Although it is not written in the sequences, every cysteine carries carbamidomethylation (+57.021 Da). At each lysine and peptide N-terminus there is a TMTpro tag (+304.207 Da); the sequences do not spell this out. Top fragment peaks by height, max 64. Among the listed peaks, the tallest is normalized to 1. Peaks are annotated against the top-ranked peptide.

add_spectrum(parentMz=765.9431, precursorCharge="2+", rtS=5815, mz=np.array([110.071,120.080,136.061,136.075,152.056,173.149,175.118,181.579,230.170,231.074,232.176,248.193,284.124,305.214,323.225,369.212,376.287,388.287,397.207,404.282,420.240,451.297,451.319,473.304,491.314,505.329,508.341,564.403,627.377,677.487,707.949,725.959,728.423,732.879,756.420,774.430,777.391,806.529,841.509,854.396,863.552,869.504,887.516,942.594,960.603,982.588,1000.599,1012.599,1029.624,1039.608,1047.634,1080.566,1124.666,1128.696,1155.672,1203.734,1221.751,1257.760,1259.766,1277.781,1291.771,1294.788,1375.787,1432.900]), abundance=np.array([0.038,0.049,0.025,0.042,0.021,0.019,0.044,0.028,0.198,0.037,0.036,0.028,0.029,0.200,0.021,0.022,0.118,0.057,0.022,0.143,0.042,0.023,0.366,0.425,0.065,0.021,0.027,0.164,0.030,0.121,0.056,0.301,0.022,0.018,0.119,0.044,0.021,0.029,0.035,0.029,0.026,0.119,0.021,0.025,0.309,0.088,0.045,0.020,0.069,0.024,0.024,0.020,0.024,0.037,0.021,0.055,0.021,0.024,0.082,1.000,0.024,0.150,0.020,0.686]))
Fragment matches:
m/z 451.319: y1
m/z 564.403: y2
m/z 677.487: y3
m/z 806.529: y4
m/z 863.552: y5
m/z 960.603: y6
m/z 404.282: b1
m/z 854.396: b5
m/z 1080.566: b7
m/z 942.594: y6-H2O
m/z 1029.624: y7-H3PO4
m/z 473.304: b2-H3PO4
m/z 627.377: b4-H3PO4
m/z 756.420: b5-H3PO4
m/z 869.504: b6-H3PO4
m/z 982.588: b7-H3PO4
m/z 376.287: a1
m/z 284.124: internal-PGE
m/z 397.207: internal-PGEI
m/z 305.214: whole tag
Best candidate: VS(+79.97)PGEILK, 99%
Calculated mass: 1529.8715 Da
Mass error: +0.1 ppm
Matched intensity: 40%
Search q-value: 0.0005
Source protein: RRP15-like protein (Rrp15, Q9CYX7)
Residues whose order the peaks leave open: none

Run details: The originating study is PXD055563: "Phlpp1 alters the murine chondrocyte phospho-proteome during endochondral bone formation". The origin of the sample is Mus musculus. Digest: trypsin. The instrument used was Orbitrap Fusion Lumos.